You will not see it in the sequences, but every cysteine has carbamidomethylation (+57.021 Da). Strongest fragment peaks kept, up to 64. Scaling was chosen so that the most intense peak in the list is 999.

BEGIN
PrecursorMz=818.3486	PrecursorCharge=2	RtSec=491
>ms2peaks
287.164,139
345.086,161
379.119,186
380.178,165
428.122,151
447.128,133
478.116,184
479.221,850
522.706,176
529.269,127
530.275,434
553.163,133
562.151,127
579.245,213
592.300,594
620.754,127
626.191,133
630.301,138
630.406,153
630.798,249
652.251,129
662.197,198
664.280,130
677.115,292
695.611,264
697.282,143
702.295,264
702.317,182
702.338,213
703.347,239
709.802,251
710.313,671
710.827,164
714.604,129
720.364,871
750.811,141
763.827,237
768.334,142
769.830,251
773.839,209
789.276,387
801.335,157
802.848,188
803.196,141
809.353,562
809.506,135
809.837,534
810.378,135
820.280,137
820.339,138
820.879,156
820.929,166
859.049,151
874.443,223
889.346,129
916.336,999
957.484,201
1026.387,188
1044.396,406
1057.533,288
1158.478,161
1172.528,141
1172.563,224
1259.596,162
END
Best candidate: TDCSDTHVQLTCAK (secure)
Molecular formula: C64H106N20O26S2
Error: -12.3 ppm
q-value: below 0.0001
Residues the ladder does not order: T1-D2, T6-V8, T11-K14
Annotation: 479.22 is y4; 592.30 is y5; 720.36 is y6; 1057.53 is y9; 529.27 is y9(2+); 1172.56 is y10; 1259.60 is y11; 630.30 is y11(2+); 710.31 is y12(2+); 916.34 is b8; 1044.40 is b9; 522.71 is b9(2+); 579.25 is b10(2+); 703.35 is y6-NH3; 662.20 is b6-H2O; 1026.39 is b9-H2O; 620.75 is b11-H2O(2+); 809.35 is precursor-H2O(2+); 809.84 is precursor-NH3(2+); 478.12 is internal DCSD

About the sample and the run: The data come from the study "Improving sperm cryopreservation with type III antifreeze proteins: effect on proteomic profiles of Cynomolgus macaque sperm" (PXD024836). Recorded for this sample: organism: Macaca fascicularis; material: sperm. Enzyme used for proteolysis: trypsin. Data were collected on timsTOF Pro.